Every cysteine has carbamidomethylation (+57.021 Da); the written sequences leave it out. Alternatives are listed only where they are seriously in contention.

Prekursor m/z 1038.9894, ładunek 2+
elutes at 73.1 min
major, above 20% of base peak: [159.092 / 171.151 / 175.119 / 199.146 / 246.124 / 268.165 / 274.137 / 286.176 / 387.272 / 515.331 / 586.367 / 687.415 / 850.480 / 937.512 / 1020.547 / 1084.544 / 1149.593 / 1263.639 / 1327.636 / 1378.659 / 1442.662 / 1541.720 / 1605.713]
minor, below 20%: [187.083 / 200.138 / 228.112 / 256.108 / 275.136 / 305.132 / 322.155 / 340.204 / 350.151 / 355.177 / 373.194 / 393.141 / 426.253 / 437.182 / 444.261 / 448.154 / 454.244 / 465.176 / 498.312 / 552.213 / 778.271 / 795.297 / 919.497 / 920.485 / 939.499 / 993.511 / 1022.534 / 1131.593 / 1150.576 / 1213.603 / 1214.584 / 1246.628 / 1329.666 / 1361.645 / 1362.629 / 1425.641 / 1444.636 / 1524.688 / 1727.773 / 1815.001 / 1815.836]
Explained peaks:
175.119	y1
387.272	y3
515.331	y4
586.367	y5
687.415	y6
850.480	y7
937.512	y8
1084.544	y9
1213.603	y10
1327.636	y11
1442.662	y12
1605.713	y13
199.146	b2
286.176	b3
919.497	y8-H2O
920.485	y8-NH3
1020.547	y9-CH4SO
1149.593	y10-CH4SO
1263.639	y11-CH4SO
1378.659	y12-CH4SO
1425.641	y12-NH3
1541.720	y13-CH4SO
268.165	b3-H2O
454.244	b4-H2O
171.151	a2
322.155	internal-WY-CO
350.151	internal-WY
393.141	internal-YDN
437.182	internal-SWY
465.176	internal-WYD
552.213	internal-SWYD
159.092	W immonium
Candidate: VVSWYDNEM[Oxidation]SYTAQLVR (prob. 99%)
Bonds covered: 14 of 16; Protein match: Glyceraldehyde-3-phosphate dehydrogenase (gap, A0A0H2ZNS0); Location: 309-325; Measured neutral mass: 2075.964 Da; Residues the ladder does not order: L15-V16

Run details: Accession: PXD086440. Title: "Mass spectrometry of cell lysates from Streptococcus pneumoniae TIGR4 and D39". The study covers Streptococcus pneumoniae TIGR4 and Streptococcus pneumoniae D39. Peptides were produced with trypsin as the protease. These spectra were measured on Q Exactive HF.